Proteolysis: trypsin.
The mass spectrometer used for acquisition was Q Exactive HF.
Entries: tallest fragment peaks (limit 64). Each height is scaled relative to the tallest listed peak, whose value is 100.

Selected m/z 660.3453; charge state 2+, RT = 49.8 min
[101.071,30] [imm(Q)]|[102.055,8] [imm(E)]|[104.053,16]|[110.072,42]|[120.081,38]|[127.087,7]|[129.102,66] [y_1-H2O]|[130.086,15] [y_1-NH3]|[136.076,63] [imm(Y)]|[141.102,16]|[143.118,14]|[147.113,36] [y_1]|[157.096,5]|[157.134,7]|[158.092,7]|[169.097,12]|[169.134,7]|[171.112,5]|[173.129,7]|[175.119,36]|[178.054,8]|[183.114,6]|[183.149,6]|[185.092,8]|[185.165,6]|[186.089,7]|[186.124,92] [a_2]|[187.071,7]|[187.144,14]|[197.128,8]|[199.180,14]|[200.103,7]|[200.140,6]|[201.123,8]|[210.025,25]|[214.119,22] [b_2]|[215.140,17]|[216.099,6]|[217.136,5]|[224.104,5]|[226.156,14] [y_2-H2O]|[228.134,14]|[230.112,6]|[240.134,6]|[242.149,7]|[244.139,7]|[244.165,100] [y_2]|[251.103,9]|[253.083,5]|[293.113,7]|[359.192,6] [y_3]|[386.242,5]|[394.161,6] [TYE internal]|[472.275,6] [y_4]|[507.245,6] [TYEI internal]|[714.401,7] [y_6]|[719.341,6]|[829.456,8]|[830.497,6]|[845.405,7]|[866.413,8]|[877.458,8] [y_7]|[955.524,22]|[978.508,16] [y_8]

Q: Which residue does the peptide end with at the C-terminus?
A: Lysine, symbol K.

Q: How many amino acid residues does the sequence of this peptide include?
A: Length: 11 residues.

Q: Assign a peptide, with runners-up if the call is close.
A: NVQTYEIIDPK - 99%

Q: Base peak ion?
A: The ion at m/z 244.165 is y_2, corresponding to the last 2 residues (PK), charge 1+.

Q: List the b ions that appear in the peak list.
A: b2.

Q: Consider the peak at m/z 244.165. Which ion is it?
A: m/z 244.165 is y_2: the last 2 residues (PK), charge 1+.

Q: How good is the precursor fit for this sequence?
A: Against the calculated m/z of 660.3457, the error is -0.6 ppm.